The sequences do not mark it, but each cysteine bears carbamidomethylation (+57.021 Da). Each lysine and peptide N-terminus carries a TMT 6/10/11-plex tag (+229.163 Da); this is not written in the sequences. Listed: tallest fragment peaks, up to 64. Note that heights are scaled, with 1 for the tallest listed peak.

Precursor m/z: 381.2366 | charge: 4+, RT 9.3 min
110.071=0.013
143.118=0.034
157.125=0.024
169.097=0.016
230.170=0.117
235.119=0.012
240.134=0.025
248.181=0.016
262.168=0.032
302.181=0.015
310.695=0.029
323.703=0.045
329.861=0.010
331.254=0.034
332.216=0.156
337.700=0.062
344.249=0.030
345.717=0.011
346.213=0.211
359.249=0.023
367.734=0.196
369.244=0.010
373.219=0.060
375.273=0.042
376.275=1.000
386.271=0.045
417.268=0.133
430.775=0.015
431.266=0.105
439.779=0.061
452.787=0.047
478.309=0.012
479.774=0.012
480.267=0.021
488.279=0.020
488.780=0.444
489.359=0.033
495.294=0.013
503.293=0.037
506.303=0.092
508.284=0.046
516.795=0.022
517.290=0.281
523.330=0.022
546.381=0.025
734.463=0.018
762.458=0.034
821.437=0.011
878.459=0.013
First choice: RHPAAVDGLK, firm
PTMs: only the fixed ones
Chemical formula: C62[13C]8H118N18[15N]2O17
Precursor mass error: -1.3 ppm
Share of listed intensity explained: 74%
Backbone bonds with an ion: 9 of 9
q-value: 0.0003
From protein: AMP-dependent synthetase/ligase domain-containing protein (CTHT_0030170, G0S3P9)
Residues: 36-45
Species: Chaetomium thermophilum
Order not shown by the fragments: none
Annotated peaks:
110.071=0.013 H immonium
143.118=0.034 ?
157.125=0.024 ?
169.097=0.016 internal PA
230.170=0.117 whole tag
235.119=0.012 internal HP
240.134=0.025 internal PAA
248.181=0.016 ?
262.168=0.032 b2(2+)
302.181=0.015 b3-NH3(2+)
310.695=0.029 b3(2+)
323.703=0.045 ?
329.861=0.010 ?
331.254=0.034 ?
332.216=0.156 ?
337.700=0.062 b4-NH3(2+)
344.249=0.030 ?
345.717=0.011 ?
346.213=0.211 b4(2+)
359.249=0.023 y1-NH3
367.734=0.196 ?
369.244=0.010 ?
373.219=0.060 b5-NH3(2+)
375.273=0.042 ?
376.275=1.000 y1
386.271=0.045 b1
417.268=0.133 ?
430.775=0.015 ?
431.266=0.105 b6(2+)
439.779=0.061 ?
452.787=0.047 ?
478.309=0.012 ?
479.774=0.012 b7-H2O(2+)
480.267=0.021 b7-NH3(2+)
488.279=0.020 ?
488.780=0.444 b7(2+)
489.359=0.033 y2
495.294=0.013 ?
503.293=0.037 ?
506.303=0.092 b2-NH3
508.284=0.046 b8-H2O(2+)
516.795=0.022 ?
517.290=0.281 b8(2+)
523.330=0.022 b2
546.381=0.025 y3
734.463=0.018 a5
762.458=0.034 b5
821.437=0.011 ?
878.459=0.013 ?

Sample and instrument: The sample material stems from Thermochaetoides thermophila. Recorded for this sample: strain: CGMCC 3.17990; material: mycelium; medium: CCM medium; time: 3 days growth; temperature: 30, 50 and 55 °C mixed in one TMT set; fraction: 13. Digestion of the proteins employed trypsin. Note that the data were acquired on Q Exactive Plus with HCD fragmentation.